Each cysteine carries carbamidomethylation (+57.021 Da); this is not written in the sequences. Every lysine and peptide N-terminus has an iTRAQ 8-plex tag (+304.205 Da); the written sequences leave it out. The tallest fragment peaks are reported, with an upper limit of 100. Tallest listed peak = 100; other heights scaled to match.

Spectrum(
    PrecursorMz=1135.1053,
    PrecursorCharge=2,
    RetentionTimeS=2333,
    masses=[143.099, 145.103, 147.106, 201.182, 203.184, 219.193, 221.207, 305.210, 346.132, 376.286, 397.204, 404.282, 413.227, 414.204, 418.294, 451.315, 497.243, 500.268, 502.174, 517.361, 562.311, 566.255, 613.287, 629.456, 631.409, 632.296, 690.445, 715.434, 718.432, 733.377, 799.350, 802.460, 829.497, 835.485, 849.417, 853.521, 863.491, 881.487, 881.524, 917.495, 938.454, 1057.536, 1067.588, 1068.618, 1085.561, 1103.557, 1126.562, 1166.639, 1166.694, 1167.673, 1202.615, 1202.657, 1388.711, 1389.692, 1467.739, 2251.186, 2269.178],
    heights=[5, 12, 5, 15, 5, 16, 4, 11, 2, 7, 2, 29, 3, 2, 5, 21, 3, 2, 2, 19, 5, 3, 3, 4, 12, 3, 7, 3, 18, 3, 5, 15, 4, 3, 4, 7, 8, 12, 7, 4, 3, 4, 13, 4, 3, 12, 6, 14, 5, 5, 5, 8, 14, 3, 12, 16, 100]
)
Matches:
  VLNSYWVGEDSTYK, high, 99%
Mods: only the fixed ones
Calculated monoisotopic mass: 2268.1888 Da
Mass error: +3.2 ppm
Matched intensity: 45%
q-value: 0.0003
Organism: Mus musculus
Observed mass: 2268.196 Da
Order not shown by the fragments: G8-E9, T12-Y13
Identified fragments: cleaved tag at 305.210, a1 at 376.286, b1 at 404.282, y1 at 451.315, b2 at 517.361, b3 at 631.409, a4 at 690.445, y3 at 715.434, b4 at 718.432, y4 at 802.460, b5-H2O at 863.491, b5 at 881.487, y5 at 917.495, b6 at 1067.588, y7-H2O at 1085.561, y7 at 1103.557, b7 at 1166.639, y8 at 1202.615, y9 at 1388.711, b10 at 1467.739

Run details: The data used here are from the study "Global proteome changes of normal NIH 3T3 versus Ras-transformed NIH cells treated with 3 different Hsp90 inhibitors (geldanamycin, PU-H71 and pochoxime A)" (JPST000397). The specimen is from Mus musculus. Sample details: material: cultured fibroblast cells; time: 24 h treatment; medium: DMEM with 10% fetal bovine serum; mixed in run: normal NIH-3T3 and Ras-transformed NIH-3T3 cells treated with vehicle (DMSO), geldanamycin, PU-H71 or pochoxime A. Protease for the digest: trypsin. These spectra were measured on TripleTOF 5600.